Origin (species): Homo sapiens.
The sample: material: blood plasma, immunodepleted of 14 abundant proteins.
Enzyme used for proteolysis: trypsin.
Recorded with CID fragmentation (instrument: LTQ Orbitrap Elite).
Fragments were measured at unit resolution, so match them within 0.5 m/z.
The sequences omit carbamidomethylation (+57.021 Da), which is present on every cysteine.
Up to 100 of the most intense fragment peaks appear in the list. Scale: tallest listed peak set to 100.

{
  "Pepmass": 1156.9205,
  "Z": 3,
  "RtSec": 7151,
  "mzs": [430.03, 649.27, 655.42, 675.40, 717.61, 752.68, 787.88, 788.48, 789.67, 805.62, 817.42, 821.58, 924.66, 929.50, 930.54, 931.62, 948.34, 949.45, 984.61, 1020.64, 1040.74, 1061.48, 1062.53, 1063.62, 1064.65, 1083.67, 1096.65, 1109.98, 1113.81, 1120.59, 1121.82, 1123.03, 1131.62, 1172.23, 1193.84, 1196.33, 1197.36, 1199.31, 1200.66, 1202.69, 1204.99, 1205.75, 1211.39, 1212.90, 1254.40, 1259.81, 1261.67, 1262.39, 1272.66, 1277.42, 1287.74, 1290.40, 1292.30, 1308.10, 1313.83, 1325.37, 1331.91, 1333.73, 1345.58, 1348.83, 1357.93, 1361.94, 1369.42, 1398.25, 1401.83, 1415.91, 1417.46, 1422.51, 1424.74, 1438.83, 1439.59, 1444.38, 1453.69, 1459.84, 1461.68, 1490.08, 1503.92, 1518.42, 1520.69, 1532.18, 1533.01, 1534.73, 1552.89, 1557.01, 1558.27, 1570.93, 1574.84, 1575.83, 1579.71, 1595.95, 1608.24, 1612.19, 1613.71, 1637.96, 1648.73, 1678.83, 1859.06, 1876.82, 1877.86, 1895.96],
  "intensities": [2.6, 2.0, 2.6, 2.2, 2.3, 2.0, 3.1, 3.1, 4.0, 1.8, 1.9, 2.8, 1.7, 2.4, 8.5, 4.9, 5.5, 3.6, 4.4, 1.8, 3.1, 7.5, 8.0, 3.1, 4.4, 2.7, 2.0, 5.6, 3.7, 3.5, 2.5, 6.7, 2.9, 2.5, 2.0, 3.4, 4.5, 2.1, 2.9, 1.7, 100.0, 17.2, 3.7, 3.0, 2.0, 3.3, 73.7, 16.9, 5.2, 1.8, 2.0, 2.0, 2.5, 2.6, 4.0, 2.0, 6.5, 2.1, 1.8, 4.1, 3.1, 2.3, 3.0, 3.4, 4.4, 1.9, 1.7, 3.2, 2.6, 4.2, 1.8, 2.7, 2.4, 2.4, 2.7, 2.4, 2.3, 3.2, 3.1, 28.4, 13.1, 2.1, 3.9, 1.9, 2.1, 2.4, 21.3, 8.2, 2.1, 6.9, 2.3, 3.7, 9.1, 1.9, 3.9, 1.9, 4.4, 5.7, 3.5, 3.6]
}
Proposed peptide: (fo)-YSQPEDSLIPFFEITVPESQLTVSQFTLPK
ID confidence: outside chance, 35%
Could also be: none of these - favoured, 65%
Fragment matches: 1204.99 [y21++] | 1261.67 [y11+] | 1532.18 [y27++] | 1574.84 [y14+] | 1613.71 [b28++] | 930.54 [b8-H2O+] | 1575.83 [y14+ M+1] | 1061.48 [b9+] | 1595.95 [y28++] | 948.34 [b8+] | 931.62 [b8-H2O+ M+1] | 1348.83 [y12+] | 949.45 [b8+ M+1] | 1459.84 [y13-H2O+]